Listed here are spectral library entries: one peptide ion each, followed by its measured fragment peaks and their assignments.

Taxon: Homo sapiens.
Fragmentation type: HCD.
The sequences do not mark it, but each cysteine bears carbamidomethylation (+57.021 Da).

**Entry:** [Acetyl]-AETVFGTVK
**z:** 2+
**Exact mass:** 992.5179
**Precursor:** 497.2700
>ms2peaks
111.045/2%
114.056/23% = b1
120.081/23% = imm(F)
129.055/2%
129.103/11% = y1-18
130.066/1%
130.086/7% = y1-17
136.076/2%
147.113/14% = y1
167.082/2%
173.129/6% = internal TV-28
183.113/2% = internal TV-18
185.093/6%
195.077/5%
201.124/3% = internal TV
203.103/2%
213.088/10%
233.166/5%
243.098/16% = b2
246.182/7% = y2
266.151/13%
270.123/1%
284.161/2%
288.135/7% = internal FGT-18
294.145/10%
300.120/1%
306.144/4% = internal FGT
312.157/1%
316.154/3% = a3
326.136/64% = b3-18
344.146/15% = b3
347.231/6% = y3
359.209/5%
377.221/2%
386.243/8% = y4-18
387.206/5%
397.209/9%
404.252/35% = y4
405.210/2%
417.247/5%
425.204/28% = b4-18
443.216/7% = b4
445.187/2%
460.817/7%
478.826/7%
486.277/1%
488.263/2% = precursor-18^2
530.330/2%
533.308/10% = y5-18
536.318/2%
542.330/1%
551.321/100% = y5
578.390/1%
599.282/2%
650.389/26% = y6
677.400/4%
700.305/1%
733.431/2% = y7-18
751.438/33% = y7
761.428/1%
781.329/1%
844.456/2%
862.469/9% = y8-18
880.477/2% = y8
Conf.: 99%

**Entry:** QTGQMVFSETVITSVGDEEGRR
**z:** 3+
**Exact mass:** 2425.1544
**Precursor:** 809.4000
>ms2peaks
120.082/3% = imm(F)
129.103/6%
136.077/4%
157.135/11%
175.120/8% = y1
185.094/4%
185.130/26%
185.166/5%
186.089/5%
212.105/3% = b2-18
230.115/5% = b2
253.193/4%
284.012/4%
287.137/7% = b3
298.215/32%
313.027/15%
328.189/14%
330.052/3%
358.164/3%
361.223/10%
369.288/4%
397.287/4%
398.170/19% = b4-17
413.242/5%
429.199/4%
436.188/4%
441.275/3%
457.232/3%
512.314/8%
526.329/3%
529.212/10% = b5-17
537.279/4%
542.286/6%
607.289/3%
641.360/7%
646.338/4% = y5
655.371/5%
666.357/3%
708.349/3%
709.874/3% = y13^2
739.369/3%
754.444/4%
763.416/19%
765.363/4%
774.397/4% = y14^2
797.387/4%
798.050/3%
803.397/30% = precursor-18^3
817.910/19% = y15^2
862.416/100%
891.445/45% = y16^2
940.978/21% = y17^2
973.440/4%
991.461/16%
994.507/6%
1006.503/20% = y18^2
1008.020/4%
1039.608/5%
1099.040/17% = y20^2
1104.543/12%
1149.571/4% = y21^2
1219.574/26%
1270.552/5%
1318.645/11%
Conf.: 99%

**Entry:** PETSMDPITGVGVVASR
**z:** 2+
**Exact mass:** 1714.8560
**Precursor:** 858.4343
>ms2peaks
115.151/2%
120.081/2%
127.419/2%
140.159/3%
159.066/3%
175.119/7% = y1
193.247/3%
199.108/16% = a2
227.103/20% = b2
239.100/4%
242.844/4%
254.150/4%
265.121/3%
301.246/4%
328.150/17% = b3
397.174/5% = b4-18
470.224/16%
562.360/5%
588.343/8% = y6
661.249/36% = b6
707.820/6%
744.438/18% = y8
845.484/9% = y9
1055.617/100% = y11
1170.666/7%
1171.653/8%
1302.717/6%
1489.763/10% = y15
1604.798/6%
Conf.: 99%

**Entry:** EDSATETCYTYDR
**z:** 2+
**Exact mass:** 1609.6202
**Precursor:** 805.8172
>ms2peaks
102.055/8% = a1
129.103/8%
130.086/5%
131.082/5% = internal SA-28
147.113/10%
150.055/5%
151.063/4%
159.077/8% = internal SA
175.119/34% = y1
199.071/9%
213.087/8% = internal TE-18
214.054/9%
217.082/8% = a2
227.066/16% = b2-18
231.098/11% = internal TE
242.114/7%
245.077/24% = b2
249.091/7%
286.103/6%
290.146/10% = y2
294.182/10%
296.088/15%
314.099/33% = b3-18
332.109/15% = b3
339.131/13%
357.141/12%
367.125/10%
385.135/17% = b4-18
440.179/6%
450.163/4%
453.209/16% = y3
468.173/18%
486.183/20% = b5-18
504.194/4% = b5
538.252/5%
554.257/33% = y4
576.269/4%
595.744/9% = y9-18^2
597.215/8%
608.264/18%
615.227/5% = b6-18
674.778/5% = y11-18^2
717.322/27% = y5
724.352/5%
778.798/6%
836.406/7%
839.380/8%
877.351/49% = y6
950.408/6%
967.440/13%
978.399/100% = y7
1004.466/8%
1089.432/15% = y8-18
1107.443/69% = y8
1108.433/20%
1109.530/5%
1132.521/5%
1190.484/7% = y9-18
1203.576/34%
1208.490/86% = y9
1215.519/5%
1279.527/23% = y10
1366.560/18% = y11
1548.721/6%
Conf.: 99%

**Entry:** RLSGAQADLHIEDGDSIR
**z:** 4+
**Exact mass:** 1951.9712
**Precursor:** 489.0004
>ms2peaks
110.071/19% = imm(H)
129.066/7% = internal GA
173.128/6% = internal LS-28
175.119/11% = y1
200.103/4% = internal AQ
201.123/5% = internal LS
223.155/8% = internal LH-28
234.123/3%
243.146/3% = b5^2
251.150/19% = internal LH
266.172/4%
288.203/4% = y2
339.214/4% = b3-18
352.196/5%
357.224/7% = b3
364.234/3% = internal LHI
366.177/11% = internal DLH
375.234/31% = y3
384.235/3%
386.250/14% = a4
396.235/3% = b4-18
409.219/8%
414.245/100% = b4
437.213/16% = internal ADLH
457.288/36% = a5
484.235/8%
485.283/74% = b5
502.309/38%
512.244/3% = y9-18^2
520.251/7%
521.251/40% = y9^2
522.245/5%
530.773/5%
536.270/5%
536.598/8%
547.282/25% = y5
548.239/15%
550.303/6%
577.793/20% = y10^2
585.352/5%
599.302/6%
608.303/5%
613.341/21% = b6
635.306/21% = y11^2
655.844/9%
661.329/7%
661.819/4% = y12-18^2
662.311/20% = y6
670.825/40% = y12^2
703.399/4%
713.357/7%
717.335/6%
725.850/6% = y13-18^2
726.341/41% = y13-17^2
734.856/4% = y13^2
748.875/12%
773.342/8% = y7-18
790.372/3% = y15-17^2
791.352/52% = y7
804.394/5%
812.905/4%
886.426/3% = y8-18
904.436/55% = y8
1041.494/11% = y9
Conf.: 99%